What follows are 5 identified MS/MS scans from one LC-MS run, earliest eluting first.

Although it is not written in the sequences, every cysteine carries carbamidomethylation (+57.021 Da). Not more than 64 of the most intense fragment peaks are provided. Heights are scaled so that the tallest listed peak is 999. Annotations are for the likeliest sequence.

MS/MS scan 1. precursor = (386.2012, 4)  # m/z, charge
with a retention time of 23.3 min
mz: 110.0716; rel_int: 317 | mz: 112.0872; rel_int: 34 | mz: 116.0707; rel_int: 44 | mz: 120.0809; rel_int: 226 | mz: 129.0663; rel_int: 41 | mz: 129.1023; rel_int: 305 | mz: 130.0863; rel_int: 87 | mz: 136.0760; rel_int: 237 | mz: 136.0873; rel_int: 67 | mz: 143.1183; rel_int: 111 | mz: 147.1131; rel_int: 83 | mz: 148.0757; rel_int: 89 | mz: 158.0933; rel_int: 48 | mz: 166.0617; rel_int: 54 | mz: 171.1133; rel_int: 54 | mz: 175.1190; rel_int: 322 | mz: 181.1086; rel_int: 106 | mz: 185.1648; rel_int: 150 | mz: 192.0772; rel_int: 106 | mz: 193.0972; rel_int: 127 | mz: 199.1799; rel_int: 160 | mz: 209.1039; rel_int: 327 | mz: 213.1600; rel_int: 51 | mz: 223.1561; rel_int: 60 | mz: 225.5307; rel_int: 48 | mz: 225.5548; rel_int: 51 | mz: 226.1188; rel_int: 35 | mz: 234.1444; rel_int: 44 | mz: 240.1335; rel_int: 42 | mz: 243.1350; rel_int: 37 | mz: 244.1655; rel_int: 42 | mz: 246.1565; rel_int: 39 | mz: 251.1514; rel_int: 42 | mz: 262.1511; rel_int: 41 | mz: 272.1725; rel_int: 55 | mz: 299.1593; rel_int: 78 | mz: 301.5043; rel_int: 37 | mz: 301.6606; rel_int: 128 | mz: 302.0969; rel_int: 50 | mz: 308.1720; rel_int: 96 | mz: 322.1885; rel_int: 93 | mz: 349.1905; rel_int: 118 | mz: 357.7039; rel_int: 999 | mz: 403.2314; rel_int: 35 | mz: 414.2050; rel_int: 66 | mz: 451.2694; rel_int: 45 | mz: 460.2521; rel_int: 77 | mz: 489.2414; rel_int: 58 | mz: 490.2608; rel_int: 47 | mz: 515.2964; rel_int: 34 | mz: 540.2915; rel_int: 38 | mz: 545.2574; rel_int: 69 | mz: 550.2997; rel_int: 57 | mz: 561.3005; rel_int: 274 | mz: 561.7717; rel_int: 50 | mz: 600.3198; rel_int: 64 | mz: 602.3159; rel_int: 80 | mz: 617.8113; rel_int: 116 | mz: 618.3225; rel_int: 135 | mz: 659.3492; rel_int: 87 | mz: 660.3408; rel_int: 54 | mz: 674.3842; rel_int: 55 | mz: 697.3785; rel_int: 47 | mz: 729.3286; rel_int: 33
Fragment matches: 175.1190 is y1 | 246.1565 is y2 | 357.7039 is y6^2 | 617.8113 is y10^2 | 171.1133 is b2 | 308.1720 is b3 | 550.2997 is b5 | 158.0933 is y1-NH3 | 600.3198 is y5-NH3 | 697.3785 is y6-NH3 | 349.1905 is y6-NH3^2 | 143.1183 is a2 | 322.1885 is int AHI | 540.2915 is int PNRTA | 110.0716 is immonium H | 112.0872 is immonium R-NH3 | 136.0760 is immonium Y
Rank 1: VAHIEYDPNRTAR - 0.99

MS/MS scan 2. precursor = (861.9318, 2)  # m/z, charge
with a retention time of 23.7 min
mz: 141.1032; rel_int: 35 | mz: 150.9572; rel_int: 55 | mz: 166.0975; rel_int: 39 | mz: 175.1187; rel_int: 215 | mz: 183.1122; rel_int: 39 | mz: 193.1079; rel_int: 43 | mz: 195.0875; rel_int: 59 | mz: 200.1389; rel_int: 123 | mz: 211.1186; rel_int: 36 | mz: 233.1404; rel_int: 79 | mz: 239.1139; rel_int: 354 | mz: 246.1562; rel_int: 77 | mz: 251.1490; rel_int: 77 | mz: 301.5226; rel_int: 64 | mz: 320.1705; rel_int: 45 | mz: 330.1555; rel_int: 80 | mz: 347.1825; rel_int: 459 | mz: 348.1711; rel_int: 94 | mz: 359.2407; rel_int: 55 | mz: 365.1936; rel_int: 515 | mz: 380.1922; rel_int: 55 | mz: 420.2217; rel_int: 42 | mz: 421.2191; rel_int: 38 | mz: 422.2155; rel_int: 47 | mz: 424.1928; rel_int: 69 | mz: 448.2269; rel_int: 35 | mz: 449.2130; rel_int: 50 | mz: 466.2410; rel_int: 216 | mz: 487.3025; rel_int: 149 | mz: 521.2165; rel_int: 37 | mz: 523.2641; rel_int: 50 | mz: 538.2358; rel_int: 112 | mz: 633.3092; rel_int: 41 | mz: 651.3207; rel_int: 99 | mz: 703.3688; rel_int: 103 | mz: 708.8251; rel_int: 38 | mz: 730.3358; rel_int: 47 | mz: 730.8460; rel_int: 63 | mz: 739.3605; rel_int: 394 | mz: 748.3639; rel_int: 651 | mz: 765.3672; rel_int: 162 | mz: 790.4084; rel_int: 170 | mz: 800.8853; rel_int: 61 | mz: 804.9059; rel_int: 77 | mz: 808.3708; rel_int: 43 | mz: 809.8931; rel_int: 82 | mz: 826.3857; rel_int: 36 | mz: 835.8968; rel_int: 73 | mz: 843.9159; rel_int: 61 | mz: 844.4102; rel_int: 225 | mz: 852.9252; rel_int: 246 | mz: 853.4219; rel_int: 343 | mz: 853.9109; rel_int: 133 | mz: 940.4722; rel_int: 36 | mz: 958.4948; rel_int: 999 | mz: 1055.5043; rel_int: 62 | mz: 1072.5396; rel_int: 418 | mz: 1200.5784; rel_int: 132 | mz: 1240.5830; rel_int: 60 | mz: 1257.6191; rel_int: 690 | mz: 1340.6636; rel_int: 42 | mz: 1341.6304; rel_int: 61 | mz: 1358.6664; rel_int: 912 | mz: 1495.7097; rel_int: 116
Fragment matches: 175.1187 is y1 | 246.1562 is y2 | 359.2407 is y3 | 487.3025 is y4 | 703.3688 is y6 | 790.4084 is y7 | 958.4948 is y9 | 1072.5396 is y10 | 1200.5784 is y11 | 1257.6191 is y12 | 1358.6664 is y13 | 1495.7097 is y14 | 748.3639 is y14^2 | 804.9059 is y15^2 | 365.1936 is b3 | 466.2410 is b4 | 523.2641 is b5 | 651.3207 is b6 | 765.3672 is b7 | 739.3605 is b14^2 | 422.2155 is y8-H2O^2 | 940.4722 is y9-H2O | 1055.5043 is y10-NH3 | 1240.5830 is y12-NH3 | 1340.6636 is y13-H2O | 1341.6304 is y13-NH3 | 347.1825 is b3-H2O | 348.1711 is b3-NH3 | 448.2269 is b4-H2O | 449.2130 is b4-NH3 | 633.3092 is b6-H2O | 844.4102 is b8-H2O | 730.8460 is b14-NH3^2 | 200.1389 is a2 | 852.9252 is p-H2O^2 | 853.4219 is p-NH3^2 | 211.1186 is int HT-CO | 239.1139 is int HT | 251.1490 is int LH | 424.1928 is int HTGQ
Rank 1: NLHTGQNPASSEQLAR - 0.99

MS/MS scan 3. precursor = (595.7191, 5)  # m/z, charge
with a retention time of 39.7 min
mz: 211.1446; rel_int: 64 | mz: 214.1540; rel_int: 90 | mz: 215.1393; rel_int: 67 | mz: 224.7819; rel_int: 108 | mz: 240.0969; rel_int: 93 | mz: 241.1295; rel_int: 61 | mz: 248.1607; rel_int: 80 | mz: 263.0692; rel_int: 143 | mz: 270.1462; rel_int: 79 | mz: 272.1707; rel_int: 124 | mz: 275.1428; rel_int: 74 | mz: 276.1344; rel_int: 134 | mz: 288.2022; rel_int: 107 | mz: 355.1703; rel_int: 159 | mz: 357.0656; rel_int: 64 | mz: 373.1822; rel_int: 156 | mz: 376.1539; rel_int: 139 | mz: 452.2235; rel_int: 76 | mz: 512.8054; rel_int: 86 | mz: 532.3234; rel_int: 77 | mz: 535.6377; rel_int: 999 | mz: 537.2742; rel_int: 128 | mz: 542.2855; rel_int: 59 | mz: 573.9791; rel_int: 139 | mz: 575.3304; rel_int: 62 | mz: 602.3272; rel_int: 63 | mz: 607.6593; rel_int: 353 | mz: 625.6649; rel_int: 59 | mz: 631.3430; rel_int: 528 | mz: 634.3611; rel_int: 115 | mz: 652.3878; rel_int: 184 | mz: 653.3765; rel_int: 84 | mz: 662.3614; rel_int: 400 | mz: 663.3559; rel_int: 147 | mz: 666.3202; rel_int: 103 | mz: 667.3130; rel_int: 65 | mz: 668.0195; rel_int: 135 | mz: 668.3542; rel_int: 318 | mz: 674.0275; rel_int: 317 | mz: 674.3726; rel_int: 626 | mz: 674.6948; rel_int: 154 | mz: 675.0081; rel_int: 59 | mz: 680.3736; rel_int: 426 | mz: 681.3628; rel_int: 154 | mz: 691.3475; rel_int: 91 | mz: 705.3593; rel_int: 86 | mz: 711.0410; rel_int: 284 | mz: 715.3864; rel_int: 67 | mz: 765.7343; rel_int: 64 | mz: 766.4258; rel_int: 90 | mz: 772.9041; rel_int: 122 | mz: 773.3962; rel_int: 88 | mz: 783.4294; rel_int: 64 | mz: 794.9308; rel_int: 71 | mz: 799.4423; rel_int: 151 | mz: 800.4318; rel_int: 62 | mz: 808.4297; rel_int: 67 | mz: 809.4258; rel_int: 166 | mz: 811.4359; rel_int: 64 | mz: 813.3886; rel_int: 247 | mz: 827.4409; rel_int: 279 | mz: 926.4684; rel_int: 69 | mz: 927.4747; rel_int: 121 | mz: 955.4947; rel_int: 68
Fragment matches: 272.1707 is y2 | 512.8054 is y9^2 | 674.3726 is y12^2 | 535.6377 is y14^3 | 573.9791 is y15^3 | 607.6593 is y16^3 | 631.3430 is y17^3 | 674.0275 is y18^3 | 765.7343 is y20^3 | 373.1822 is b3 | 680.3736 is b6 | 827.4409 is b7 | 955.4947 is b8 | 542.2855 is b9^2 | 766.4258 is y7-NH3 | 355.1703 is b3-H2O | 452.2235 is b4-H2O | 275.1428 is b5-H2O^2 | 662.3614 is b6-H2O | 663.3559 is b6-NH3 | 809.4258 is b7-H2O | 799.4423 is a7 | 211.1446 is int PL | 276.1344 is int FQ
Rank 1: ESRPPLFQQATDTRPPELQAQGVRPR - 0.90
Apparently also in the isolation window: M[+15.9949]DLFEYQAR, 2+, precursor 594.77. Ions: 263.0692 is b2 | 376.1539 is b3 | 537.2742 is y4 | 666.3202 is y5 | 813.3886 is y6 | 926.4684 is y7

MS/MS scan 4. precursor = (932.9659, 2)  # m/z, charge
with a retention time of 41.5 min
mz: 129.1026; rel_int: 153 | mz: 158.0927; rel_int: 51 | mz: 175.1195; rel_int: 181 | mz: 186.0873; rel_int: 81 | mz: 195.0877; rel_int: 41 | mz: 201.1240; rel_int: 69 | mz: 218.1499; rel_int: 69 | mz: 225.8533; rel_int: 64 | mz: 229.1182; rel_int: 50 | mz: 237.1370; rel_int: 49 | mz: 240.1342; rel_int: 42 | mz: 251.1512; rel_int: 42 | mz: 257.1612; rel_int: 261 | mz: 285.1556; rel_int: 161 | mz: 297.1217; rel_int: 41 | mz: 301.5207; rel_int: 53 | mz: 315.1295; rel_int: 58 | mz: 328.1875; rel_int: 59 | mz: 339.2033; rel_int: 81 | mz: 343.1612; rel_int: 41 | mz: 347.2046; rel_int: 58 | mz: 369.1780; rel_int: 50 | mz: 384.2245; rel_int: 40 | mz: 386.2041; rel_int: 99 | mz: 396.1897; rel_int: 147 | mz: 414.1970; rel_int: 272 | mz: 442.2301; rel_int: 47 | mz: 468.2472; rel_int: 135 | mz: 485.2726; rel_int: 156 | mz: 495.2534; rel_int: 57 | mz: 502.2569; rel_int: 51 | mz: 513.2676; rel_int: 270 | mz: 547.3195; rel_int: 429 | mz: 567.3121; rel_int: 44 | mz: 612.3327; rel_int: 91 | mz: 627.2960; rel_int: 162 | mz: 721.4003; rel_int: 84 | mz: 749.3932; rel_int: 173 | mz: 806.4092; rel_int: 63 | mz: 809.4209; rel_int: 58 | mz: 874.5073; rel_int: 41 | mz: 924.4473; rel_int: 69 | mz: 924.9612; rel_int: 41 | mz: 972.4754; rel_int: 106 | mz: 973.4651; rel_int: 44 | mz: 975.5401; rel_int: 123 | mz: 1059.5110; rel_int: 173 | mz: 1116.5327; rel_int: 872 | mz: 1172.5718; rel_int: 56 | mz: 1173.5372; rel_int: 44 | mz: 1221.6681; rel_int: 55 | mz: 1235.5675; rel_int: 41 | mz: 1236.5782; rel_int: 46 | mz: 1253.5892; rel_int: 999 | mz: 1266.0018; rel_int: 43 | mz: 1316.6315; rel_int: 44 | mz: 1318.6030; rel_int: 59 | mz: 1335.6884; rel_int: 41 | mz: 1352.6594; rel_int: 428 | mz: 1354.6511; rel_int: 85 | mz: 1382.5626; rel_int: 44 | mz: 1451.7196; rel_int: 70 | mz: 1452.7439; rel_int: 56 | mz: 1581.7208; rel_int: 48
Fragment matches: 175.1195 is y1 | 347.2046 is y3 | 547.3195 is y5 | 809.4209 is y7 | 972.4754 is y8 | 1059.5110 is y9 | 1116.5327 is y10 | 1253.5892 is y11 | 627.2960 is y11^2 | 1352.6594 is y12 | 1451.7196 is y13 | 186.0873 is b3 | 285.1556 is b4 | 414.1970 is b5 | 513.2676 is b6 | 612.3327 is b7 | 749.3932 is b8 | 806.4092 is b9 | 1318.6030 is b13 | 1235.5675 is y11-H2O | 1236.5782 is y11-NH3 | 396.1897 is b5-H2O | 495.2534 is b6-H2O | 158.0927 is a3 | 257.1612 is a4 | 386.2041 is a5 | 485.2726 is a6 | 721.4003 is a8 | 924.4473 is p-NH3^2 | 195.0877 is int HG | 201.1240 is int TV | 229.1182 is int VE | 328.1875 is int VEV | 343.1612 is int GGVE
Rank 1: AGGVEVVHGSYFDTVTAR - 0.99

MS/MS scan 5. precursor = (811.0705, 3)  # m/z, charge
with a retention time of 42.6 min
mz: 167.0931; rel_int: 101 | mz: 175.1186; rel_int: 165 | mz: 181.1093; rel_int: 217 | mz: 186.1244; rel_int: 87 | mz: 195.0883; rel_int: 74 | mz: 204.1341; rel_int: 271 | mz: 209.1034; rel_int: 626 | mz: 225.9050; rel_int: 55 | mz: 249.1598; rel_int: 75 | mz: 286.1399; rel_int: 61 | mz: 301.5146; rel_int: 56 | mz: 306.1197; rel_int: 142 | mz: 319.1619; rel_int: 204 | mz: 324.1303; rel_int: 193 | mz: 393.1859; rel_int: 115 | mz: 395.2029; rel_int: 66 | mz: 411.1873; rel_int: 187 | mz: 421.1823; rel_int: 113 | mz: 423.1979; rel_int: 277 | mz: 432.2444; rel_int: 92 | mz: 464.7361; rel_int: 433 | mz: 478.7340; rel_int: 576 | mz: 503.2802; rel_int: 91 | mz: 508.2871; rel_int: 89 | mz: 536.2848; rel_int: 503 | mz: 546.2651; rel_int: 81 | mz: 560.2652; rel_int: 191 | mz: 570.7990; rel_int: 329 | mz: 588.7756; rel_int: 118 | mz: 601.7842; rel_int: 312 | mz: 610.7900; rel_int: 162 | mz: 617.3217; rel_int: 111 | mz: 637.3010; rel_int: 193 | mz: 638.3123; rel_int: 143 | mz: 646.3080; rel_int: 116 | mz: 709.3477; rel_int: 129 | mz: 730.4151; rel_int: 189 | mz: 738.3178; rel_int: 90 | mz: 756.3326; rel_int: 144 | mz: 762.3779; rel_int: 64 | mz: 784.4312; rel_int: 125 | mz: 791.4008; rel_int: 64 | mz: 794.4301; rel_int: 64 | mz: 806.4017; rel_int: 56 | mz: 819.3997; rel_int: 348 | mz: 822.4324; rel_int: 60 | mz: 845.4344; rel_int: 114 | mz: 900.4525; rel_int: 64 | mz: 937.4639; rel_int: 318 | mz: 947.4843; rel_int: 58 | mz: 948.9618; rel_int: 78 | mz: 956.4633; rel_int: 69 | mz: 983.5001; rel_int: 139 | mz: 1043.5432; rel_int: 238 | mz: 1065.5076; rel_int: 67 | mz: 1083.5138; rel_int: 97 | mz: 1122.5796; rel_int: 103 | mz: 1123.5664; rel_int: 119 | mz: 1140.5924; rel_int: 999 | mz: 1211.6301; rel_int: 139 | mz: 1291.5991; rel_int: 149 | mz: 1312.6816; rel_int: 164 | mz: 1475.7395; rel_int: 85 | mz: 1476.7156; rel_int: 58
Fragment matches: 204.1341 is y2 | 319.1619 is y3 | 432.2444 is y4 | 503.2802 is y5 | 617.3217 is y6 | 730.4151 is y7 | 845.4344 is y8 | 1043.5432 is y10 | 1140.5924 is y11 | 570.7990 is y11^2 | 1211.6301 is y12 | 1312.6816 is y13 | 1475.7395 is y14 | 209.1034 is b2 | 324.1303 is b3 | 423.1979 is b4 | 536.2848 is b5 | 762.3779 is b7 | 819.3997 is b8 | 956.4633 is b9 | 478.7340 is b9^2 | 560.2652 is b10^2 | 610.7900 is b11^2 | 1291.5991 is b12 | 646.3080 is b12^2 | 186.1244 is y2-H2O | 464.7361 is y9-H2O^2 | 1122.5796 is y11-H2O | 1123.5664 is y11-NH3 | 306.1197 is b3-H2O | 601.7842 is b11-H2O^2 | 637.3010 is b12-H2O^2 | 181.1093 is a2 | 395.2029 is a4 | 508.2871 is a5 | 791.4008 is a8 | 167.0931 is int GH-CO | 195.0883 is int GH | 286.1399 is int ADV | 411.1873 is int PPTD | 421.1823 is int PEGH | 638.3123 is int PPTDLN
Rank 1: HADVLPEGHYTAPPTDLNALDGK - 0.99

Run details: Taxon: Streptomyces peucetius subsp. caesius. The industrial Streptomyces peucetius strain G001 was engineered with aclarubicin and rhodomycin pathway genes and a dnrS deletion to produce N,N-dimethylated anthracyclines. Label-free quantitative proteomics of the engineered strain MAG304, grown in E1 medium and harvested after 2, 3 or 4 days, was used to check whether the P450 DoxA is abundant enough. Digestion enzyme: trypsin. The spectra come from Q Exactive HF, and fragmentation was by HCD.